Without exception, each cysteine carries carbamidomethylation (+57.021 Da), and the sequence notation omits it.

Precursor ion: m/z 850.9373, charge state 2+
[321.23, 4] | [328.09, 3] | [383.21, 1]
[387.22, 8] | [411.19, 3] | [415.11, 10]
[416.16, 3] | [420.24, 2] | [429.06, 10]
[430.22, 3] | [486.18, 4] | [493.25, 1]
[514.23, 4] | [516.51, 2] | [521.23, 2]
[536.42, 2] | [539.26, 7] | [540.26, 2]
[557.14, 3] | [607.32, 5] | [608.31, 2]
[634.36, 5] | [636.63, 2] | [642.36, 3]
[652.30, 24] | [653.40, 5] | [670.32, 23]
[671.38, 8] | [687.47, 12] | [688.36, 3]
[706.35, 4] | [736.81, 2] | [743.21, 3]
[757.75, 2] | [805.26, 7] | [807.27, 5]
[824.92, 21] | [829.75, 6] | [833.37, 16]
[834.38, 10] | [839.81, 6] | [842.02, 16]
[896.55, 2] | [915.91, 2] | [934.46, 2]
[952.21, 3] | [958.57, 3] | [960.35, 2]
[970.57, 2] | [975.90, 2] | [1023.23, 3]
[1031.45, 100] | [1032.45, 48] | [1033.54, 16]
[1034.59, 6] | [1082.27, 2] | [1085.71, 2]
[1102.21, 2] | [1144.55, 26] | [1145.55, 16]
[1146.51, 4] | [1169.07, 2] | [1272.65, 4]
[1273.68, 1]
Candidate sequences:
1. [+27.9949]-GIETKLPEVVNCSAR | fairly confident, 85%
Modifications: formylation on the N-terminus; Chemical formula: C71H121N21O25S; Monoisotopic mass: 1699.8563 Da; Precursor mass error: +2.2 ppm; Explained intensity: 64%; Bond coverage: 7 of 14; Measured neutral mass: 1699.860 Da
Fragment ions:
1031.45  y9
1032.45  y9 13C
1144.55  y10
652.30  b6-H2O
670.32  b6
1145.55  y10 13C
842.02  prec-H2O++
687.47  y12++
429.06  b4
671.38  b6 13C
539.26  b5-H2O
805.26  y7
607.32  y5
1272.65  y11
706.35  y6
328.09  b3
642.36  a6
557.14  b5
411.19  b4-H2O
430.22  b4 13C
896.55  b8
608.31  y5 13C
1273.68  y11 13C

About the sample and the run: This one is from Arabidopsis thaliana. Enzymatic digestion was performed using trypsin. These spectra were measured on LTQ Orbitrap Velos. Expect fragment mass errors of up to 0.5 m/z.